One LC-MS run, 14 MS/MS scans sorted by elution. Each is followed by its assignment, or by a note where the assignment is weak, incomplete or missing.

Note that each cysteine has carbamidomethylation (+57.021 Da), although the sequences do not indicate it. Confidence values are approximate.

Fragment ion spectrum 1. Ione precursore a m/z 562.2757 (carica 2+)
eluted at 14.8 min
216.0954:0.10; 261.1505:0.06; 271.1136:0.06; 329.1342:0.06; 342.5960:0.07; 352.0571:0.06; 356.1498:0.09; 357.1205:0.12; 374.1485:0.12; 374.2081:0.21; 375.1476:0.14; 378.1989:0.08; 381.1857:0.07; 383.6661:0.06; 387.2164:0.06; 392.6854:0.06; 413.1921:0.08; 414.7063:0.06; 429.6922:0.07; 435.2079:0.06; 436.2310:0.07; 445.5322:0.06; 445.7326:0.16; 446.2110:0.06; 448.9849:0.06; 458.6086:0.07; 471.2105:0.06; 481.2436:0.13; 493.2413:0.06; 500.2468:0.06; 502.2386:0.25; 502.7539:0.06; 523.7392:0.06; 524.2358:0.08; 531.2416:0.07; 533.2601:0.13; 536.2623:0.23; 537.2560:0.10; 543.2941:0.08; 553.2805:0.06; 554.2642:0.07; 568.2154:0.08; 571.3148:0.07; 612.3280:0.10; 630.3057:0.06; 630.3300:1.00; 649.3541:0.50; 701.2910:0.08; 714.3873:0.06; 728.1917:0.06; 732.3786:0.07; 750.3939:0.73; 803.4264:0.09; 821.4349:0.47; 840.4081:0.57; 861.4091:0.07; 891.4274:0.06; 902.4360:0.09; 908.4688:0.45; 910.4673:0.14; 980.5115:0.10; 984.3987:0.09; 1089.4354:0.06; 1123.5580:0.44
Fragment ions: [(536.2623, "y6"), (649.3541, "y7"), (750.3939, "y8"), (821.4349, "y9"), (908.4688, "y10"), (216.0954, "b3"), (732.3786, "y8-H2O"), (803.4264, "y9-H2O"), (891.4274, "y10-NH3"), (445.7326, "y10-H2O 2+"), (481.2436, "y11-H2O 2+"), (356.1498, "b5-H2O"), (902.4360, "b11-H2O"), (553.2805, "prec-H2O 2+"), (1123.5580, "prec")]
Putative IDs:
1. SGASATITSSGGK: 80%
Neutral mass: 1122.537 Da

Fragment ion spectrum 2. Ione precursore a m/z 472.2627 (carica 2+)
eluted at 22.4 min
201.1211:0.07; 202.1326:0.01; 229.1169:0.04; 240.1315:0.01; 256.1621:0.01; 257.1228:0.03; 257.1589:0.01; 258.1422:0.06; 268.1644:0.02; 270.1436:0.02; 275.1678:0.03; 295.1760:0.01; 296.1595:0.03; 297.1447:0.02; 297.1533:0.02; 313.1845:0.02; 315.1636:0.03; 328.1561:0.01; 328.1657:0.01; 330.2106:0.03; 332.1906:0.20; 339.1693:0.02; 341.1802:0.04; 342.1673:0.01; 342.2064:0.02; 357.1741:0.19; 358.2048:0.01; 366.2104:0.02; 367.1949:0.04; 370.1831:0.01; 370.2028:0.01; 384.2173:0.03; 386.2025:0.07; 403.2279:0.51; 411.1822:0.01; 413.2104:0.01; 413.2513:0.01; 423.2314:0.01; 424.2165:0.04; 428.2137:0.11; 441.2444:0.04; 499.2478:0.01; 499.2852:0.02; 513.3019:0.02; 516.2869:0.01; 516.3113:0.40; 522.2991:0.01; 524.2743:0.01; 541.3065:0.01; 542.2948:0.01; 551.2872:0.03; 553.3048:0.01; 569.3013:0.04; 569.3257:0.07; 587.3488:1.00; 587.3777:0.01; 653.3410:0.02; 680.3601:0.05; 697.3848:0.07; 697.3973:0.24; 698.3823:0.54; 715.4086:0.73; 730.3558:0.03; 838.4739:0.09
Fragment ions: [(275.1678, "y2"), (332.1906, "y3"), (403.2279, "y4"), (516.3113, "y5"), (587.3488, "y6"), (715.4086, "y7"), (358.2048, "y7 2+"), (229.1169, "b2"), (357.1741, "b3"), (428.2137, "b4"), (257.1589, "y2-H2O"), (258.1422, "y2-NH3"), (315.1636, "y3-NH3"), (386.2025, "y4-NH3"), (499.2852, "y5-NH3"), (698.3823, "y7-NH3"), (339.1693, "b3-H2O"), (411.1822, "b4-NH3"), (524.2743, "b5-NH3"), (201.1211, "a2"), (256.1621, "internal AIA"), (257.1228, "internal AGQ"), (313.1845, "internal LQA")]
Putative IDs:
1. DLQAIAGQK: 99%
Mods: none
Organism: Caulobacter vibrioides
Neutral mass: 942.511 Da

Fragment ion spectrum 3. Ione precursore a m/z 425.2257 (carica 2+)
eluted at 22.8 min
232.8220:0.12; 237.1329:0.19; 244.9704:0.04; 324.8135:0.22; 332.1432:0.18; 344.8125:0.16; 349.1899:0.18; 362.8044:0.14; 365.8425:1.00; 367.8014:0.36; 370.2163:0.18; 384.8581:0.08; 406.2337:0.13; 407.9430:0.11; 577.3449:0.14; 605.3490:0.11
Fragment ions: [(332.1432, "y3"), (237.1329, "b2"), (605.3490, "b6"), (577.3449, "a6")]
Putative IDs:
1. HVPALSPE: 50%
Neutral mass: 848.437 Da

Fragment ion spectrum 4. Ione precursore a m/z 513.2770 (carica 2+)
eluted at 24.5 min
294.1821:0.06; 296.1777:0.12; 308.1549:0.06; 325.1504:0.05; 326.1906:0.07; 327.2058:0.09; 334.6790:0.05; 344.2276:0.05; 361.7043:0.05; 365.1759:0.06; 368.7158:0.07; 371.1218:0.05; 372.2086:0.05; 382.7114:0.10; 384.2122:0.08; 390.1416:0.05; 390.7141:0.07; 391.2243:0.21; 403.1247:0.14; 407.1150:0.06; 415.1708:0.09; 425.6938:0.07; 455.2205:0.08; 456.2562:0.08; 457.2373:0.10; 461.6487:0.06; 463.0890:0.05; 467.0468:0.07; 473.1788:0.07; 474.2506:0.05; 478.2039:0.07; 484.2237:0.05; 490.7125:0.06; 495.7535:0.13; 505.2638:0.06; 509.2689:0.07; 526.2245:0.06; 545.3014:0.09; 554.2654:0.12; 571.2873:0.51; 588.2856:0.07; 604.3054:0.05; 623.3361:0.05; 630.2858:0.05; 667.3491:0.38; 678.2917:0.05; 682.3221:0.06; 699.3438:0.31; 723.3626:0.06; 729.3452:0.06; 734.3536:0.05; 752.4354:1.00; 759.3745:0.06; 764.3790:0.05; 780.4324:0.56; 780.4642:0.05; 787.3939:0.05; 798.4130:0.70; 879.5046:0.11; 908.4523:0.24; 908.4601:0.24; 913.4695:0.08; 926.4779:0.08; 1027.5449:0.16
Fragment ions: [(294.1821, "y2"), (457.2373, "y3"), (571.2873, "y5"), (699.3438, "y6"), (798.4130, "y7"), (926.4779, "y8"), (327.2058, "b3"), (554.2654, "y5-NH3"), (682.3221, "y6-NH3"), (455.2205, "y8-NH3 2+")]
Putative IDs:
1. VQVQGGYFK: 99%
Mods: none
Organism: Caulobacter vibrioides
Neutral mass: 1024.539 Da

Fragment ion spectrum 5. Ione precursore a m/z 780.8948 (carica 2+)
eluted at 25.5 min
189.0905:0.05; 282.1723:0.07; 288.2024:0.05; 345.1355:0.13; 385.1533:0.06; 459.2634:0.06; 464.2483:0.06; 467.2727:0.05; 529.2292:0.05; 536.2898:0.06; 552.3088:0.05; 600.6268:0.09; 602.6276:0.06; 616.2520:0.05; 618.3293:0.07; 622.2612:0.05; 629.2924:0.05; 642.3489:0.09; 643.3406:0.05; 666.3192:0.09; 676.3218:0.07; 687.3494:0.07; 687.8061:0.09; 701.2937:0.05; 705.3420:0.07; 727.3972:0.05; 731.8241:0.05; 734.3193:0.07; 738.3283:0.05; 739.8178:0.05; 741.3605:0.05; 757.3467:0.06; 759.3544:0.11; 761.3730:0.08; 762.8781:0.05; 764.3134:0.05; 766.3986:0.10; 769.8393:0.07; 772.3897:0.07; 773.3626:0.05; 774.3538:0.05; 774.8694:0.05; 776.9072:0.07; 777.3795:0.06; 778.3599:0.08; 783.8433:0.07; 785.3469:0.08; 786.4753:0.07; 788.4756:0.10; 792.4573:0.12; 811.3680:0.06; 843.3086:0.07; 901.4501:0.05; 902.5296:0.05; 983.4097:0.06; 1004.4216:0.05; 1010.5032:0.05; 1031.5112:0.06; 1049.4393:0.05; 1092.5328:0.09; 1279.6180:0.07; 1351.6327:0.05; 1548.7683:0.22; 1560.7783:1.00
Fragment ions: [(288.2024, "y2"), (761.3730, "y7"), (1279.6180, "y13"), (642.3489, "b7"), (901.4501, "b10"), (772.3897, "prec-NH3 2+"), (1560.7783, "prec")]
Putative IDs:
1. PIATSTATGTAADDIR: 45%
Neutral mass: 1559.775 Da

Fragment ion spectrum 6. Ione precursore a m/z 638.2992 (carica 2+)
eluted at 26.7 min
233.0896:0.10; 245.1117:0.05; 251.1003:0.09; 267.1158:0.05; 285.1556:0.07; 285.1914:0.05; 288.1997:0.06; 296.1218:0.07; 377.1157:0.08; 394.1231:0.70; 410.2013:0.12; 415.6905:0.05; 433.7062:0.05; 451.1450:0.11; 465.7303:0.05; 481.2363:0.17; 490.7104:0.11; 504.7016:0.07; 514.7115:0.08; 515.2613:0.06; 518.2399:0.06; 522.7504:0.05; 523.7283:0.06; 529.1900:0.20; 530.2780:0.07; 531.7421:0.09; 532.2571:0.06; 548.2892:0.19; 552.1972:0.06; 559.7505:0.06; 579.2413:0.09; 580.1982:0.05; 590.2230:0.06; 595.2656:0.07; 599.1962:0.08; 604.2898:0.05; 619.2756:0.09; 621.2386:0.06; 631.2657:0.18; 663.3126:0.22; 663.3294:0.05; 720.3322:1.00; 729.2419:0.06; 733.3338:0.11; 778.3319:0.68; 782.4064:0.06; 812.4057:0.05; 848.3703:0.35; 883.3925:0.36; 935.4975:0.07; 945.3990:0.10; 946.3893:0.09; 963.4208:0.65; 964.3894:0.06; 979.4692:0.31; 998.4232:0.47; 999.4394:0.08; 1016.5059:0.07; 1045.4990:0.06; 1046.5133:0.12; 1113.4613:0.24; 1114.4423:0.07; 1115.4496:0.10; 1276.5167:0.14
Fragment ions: [(631.2657, "y5"), (778.3319, "y6"), (963.4208, "y8"), (531.7421, "y9 2+"), (1045.4990, "b10"), (945.3990, "y8-H2O"), (946.3893, "y8-NH3"), (410.2013, "b5-NH3"), (481.2363, "b6-NH3"), (285.1556, "internal VNA")]
Putative IDs:
1. GGVVNAFDREPD: 85%
Mods: none
Organism: Caulobacter vibrioides
Neutral mass: 1274.584 Da

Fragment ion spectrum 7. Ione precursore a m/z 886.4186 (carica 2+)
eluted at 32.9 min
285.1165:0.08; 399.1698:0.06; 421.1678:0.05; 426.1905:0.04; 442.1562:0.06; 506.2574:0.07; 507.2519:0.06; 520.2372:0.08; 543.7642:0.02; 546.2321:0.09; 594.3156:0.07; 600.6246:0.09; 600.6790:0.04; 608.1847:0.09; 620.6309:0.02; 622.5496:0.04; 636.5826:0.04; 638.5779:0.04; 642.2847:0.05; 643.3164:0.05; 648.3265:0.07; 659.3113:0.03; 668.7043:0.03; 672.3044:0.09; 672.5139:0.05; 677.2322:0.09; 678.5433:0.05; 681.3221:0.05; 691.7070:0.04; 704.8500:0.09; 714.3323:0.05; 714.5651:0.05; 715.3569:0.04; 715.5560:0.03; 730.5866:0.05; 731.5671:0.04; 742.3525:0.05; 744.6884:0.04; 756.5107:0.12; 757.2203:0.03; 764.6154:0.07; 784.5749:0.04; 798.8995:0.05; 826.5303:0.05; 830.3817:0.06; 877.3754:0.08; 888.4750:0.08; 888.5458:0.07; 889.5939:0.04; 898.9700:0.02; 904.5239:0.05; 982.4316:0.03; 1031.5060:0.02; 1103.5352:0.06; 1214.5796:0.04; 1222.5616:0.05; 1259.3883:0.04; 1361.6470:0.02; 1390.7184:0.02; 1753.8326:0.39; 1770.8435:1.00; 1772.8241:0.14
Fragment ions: [(285.1165, "y2"), (399.1698, "y3"), (546.2321, "y4"), (659.3113, "y5"), (704.8500, "y13 2+"), (421.1678, "b4"), (742.3525, "b7"), (642.2847, "y5-NH3"), (982.4316, "b10-H2O")]
Putative IDs:
1. EAYGIHASNGILFNHE: 80%
Neutral mass: 1770.823 Da

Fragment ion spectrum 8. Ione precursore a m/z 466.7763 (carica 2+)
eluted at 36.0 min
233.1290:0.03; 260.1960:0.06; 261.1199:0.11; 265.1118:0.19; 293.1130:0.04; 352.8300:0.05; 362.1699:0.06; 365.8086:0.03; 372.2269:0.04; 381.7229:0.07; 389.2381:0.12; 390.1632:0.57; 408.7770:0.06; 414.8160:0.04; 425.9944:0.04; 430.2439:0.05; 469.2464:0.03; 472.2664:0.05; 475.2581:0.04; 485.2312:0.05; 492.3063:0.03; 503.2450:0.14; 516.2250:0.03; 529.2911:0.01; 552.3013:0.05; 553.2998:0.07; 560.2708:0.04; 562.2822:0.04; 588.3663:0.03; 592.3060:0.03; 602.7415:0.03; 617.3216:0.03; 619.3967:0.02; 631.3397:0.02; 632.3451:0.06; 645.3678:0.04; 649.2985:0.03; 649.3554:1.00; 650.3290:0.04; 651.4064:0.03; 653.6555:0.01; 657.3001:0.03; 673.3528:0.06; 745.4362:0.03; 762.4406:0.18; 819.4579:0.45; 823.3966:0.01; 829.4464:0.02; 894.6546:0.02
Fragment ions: [(260.1960, "y2"), (389.2381, "y3"), (552.3013, "y4"), (649.3554, "y5"), (762.4406, "y6"), (381.7229, "y6 2+"), (819.4579, "y7"), (673.3528, "b6"), (631.3397, "y5-H2O"), (293.1130, "internal YE"), (390.1632, "internal PYE"), (503.2450, "internal LPYE")]
Putative IDs:
1. LGLPYEIK: 95%
2. LGLPYELK: 5%
Mods: none
Organism: Caulobacter vibrioides
Neutral mass: 931.538 Da

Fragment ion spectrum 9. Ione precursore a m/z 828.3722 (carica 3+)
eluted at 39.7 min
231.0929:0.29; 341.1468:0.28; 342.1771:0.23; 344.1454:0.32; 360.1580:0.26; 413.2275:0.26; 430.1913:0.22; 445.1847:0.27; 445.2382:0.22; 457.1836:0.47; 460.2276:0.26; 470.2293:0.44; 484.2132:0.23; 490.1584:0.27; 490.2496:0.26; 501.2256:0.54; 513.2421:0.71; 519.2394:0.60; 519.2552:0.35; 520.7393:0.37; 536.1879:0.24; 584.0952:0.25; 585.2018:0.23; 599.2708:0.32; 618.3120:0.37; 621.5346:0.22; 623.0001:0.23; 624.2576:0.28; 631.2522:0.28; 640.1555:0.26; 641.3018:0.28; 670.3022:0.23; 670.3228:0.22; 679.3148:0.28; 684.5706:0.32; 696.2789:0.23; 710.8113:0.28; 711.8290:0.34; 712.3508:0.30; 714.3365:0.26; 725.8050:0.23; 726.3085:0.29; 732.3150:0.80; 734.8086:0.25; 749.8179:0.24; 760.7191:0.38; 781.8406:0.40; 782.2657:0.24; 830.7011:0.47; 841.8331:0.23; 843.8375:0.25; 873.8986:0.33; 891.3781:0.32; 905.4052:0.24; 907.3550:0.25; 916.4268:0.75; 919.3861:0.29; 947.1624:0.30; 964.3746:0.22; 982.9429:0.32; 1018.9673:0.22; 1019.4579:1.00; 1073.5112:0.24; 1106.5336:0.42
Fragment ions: [(519.2394, "y5"), (618.3120, "y6"), (905.4052, "y9"), (513.2421, "b5"), (641.3018, "b6"), (712.3508, "b7"), (916.4268, "b9"), (231.0929, "y2-H2O"), (430.1913, "y4-H2O"), (501.2256, "y5-H2O")]
Putative IDs:
1. AIPCAQAGFVGGGCTMTDAVAAQTE: 90%
Mods: only the fixed ones
Organism: Caulobacter vibrioides
Neutral mass: 2482.095 Da

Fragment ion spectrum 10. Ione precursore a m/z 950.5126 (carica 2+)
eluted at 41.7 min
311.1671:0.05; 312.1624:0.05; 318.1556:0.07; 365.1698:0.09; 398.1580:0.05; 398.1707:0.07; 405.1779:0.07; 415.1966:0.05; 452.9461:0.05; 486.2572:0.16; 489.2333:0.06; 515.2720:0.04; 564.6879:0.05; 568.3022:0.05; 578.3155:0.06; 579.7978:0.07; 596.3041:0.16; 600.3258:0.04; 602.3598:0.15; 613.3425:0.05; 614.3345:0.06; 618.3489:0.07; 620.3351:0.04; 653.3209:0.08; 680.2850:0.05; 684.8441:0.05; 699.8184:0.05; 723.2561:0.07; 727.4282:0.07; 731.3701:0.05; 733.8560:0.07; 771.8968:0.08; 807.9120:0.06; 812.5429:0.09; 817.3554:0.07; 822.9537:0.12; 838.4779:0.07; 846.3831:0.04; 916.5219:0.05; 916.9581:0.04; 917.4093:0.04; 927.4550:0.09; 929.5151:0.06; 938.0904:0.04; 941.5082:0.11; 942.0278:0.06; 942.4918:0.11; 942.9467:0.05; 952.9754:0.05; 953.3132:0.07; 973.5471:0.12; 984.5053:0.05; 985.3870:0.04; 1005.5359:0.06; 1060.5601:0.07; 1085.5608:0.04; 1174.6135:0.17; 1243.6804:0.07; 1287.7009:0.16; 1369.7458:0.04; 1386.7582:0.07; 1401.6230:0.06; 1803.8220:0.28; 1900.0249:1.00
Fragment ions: [(602.3598, "y5"), (916.5219, "y9"), (973.5471, "y10"), (1060.5601, "y11"), (1174.6135, "y12"), (1287.7009, "y13"), (1386.7582, "y14"), (415.1966, "b5"), (613.3425, "b7"), (984.5053, "b11"), (1369.7458, "y14-NH3"), (398.1707, "b5-NH3"), (596.3041, "b7-NH3"), (941.5082, "prec-H2O 2+"), (1900.0249, "prec")]
Putative IDs:
1. ANATGVVLNSGATAASILNR: 90%
Mods: none
Organism: Caulobacter vibrioides
Neutral mass: 1899.011 Da

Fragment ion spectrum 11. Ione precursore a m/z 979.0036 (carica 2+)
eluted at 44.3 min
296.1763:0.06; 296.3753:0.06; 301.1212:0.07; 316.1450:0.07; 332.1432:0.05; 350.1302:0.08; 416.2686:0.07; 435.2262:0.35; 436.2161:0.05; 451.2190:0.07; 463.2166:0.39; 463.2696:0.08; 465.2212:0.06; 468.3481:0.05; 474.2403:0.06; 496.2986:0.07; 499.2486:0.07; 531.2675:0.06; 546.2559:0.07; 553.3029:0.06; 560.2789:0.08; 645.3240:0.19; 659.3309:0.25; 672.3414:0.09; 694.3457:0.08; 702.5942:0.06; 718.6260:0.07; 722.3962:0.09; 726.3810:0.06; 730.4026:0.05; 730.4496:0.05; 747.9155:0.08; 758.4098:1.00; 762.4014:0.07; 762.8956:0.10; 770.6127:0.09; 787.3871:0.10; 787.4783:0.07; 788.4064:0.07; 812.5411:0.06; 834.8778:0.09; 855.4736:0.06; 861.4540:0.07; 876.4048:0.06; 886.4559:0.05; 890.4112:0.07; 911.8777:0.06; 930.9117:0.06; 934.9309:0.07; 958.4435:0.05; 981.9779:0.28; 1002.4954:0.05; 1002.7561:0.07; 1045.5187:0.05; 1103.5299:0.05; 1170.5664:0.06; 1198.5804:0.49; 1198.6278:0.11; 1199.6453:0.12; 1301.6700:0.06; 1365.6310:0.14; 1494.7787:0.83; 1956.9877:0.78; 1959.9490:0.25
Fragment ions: [(416.2686, "y3"), (1198.6278, "y11"), (861.4540, "y16 2+"), (350.1302, "b3"), (463.2166, "b4"), (560.2789, "b5"), (659.3309, "b6"), (758.4098, "b7"), (855.4736, "b8"), (672.3414, "y6-NH3"), (435.2262, "a4")]
Putative IDs:
1. FSDIPVVPTDVPTDGQIR picked at isotope +1: 25%
2. FSDIPVVPTDVPTDGQ(deam)IR: 25%
Neutral mass: 1955.993 Da (M+1 peak)

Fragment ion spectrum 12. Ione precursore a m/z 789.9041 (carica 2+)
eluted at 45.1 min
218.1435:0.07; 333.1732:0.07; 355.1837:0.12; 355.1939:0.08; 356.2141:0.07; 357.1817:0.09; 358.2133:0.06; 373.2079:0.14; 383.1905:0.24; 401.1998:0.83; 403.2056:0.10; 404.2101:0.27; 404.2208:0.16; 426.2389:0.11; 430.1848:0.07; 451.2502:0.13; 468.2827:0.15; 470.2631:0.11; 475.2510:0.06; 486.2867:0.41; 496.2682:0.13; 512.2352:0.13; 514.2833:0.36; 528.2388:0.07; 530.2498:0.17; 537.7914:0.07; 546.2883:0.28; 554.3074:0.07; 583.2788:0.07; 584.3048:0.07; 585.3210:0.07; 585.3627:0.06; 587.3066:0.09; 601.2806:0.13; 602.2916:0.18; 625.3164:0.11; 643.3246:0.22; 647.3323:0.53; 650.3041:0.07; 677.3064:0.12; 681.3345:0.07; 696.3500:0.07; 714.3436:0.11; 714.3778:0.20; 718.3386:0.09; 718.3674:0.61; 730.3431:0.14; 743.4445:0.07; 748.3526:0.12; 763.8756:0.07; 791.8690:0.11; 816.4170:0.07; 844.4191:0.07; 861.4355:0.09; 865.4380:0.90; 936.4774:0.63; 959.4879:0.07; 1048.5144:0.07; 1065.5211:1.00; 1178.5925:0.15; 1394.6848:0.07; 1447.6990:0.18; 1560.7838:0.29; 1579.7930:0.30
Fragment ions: [(865.4380, "y8"), (936.4774, "y9"), (1065.5211, "y10"), (356.2141, "b3"), (514.2833, "b5"), (643.3246, "b6"), (714.3778, "b7"), (1447.6990, "b14"), (496.2682, "b5-H2O"), (625.3164, "b6-H2O"), (696.3500, "b7-H2O"), (486.2867, "a5"), (401.1998, "internal ELTG")]
Putative IDs:
1. IELTGEANDYVGKGL: 65%
Neutral mass: 1577.794 Da

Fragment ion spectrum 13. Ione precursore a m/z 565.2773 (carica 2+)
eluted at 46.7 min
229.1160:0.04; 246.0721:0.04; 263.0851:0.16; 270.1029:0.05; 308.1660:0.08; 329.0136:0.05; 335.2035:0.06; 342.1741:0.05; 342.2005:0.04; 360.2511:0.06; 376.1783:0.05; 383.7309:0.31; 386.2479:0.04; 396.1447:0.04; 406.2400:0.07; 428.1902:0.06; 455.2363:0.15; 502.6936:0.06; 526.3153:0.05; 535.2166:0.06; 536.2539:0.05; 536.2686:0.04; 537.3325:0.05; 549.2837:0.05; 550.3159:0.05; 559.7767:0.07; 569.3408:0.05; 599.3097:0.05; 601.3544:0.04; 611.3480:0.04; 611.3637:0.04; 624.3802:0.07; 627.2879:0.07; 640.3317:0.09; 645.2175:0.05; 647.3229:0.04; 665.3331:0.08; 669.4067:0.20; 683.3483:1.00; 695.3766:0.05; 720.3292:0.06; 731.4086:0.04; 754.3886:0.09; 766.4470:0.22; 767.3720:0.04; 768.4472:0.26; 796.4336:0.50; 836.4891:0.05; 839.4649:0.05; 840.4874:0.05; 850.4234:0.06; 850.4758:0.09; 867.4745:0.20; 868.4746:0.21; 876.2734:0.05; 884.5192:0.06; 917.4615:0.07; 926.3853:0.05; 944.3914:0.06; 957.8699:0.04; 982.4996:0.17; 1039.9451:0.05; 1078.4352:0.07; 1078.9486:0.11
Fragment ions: [(263.0851, "y2"), (376.1783, "y3"), (982.4996, "y9"), (455.2363, "b4"), (754.3886, "b7"), (867.4745, "b8"), (550.3159, "b5-H2O"), (868.4746, "b8 isotope")]
Putative IDs:
1. FHIGLEGIED: 50%
Neutral mass: 1128.540 Da

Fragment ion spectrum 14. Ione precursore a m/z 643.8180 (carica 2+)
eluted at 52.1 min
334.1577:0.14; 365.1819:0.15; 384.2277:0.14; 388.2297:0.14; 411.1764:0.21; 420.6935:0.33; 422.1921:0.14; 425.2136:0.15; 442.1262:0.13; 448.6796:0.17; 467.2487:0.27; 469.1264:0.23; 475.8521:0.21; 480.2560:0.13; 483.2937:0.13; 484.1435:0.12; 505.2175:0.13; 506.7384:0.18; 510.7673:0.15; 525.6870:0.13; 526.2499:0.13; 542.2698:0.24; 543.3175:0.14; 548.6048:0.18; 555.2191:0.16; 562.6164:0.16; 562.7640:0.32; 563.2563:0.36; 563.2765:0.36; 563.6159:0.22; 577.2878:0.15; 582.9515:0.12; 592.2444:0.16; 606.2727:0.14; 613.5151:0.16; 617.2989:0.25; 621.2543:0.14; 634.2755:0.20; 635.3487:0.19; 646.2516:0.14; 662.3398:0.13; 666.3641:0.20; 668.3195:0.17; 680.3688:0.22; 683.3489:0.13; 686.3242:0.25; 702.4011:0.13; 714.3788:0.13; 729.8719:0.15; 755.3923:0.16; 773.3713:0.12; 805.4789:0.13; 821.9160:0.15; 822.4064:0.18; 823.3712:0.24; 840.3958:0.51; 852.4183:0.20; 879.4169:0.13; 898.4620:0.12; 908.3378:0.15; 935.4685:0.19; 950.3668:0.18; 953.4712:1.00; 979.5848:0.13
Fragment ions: [(334.1577, "y3"), (840.3958, "b9"), (953.4712, "b10"), (555.2191, "b6-H2O"), (935.4685, "b10-H2O")]
Putative IDs:
1. TPAGMDPVALLSD: 40%
Neutral mass: 1285.621 Da

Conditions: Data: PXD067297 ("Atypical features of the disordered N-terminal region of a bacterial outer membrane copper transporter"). The sample material stems from Caulobacter vibrioides NA1000. The proteins underwent trypsin digestion. These spectra were measured on timsTOF Pro.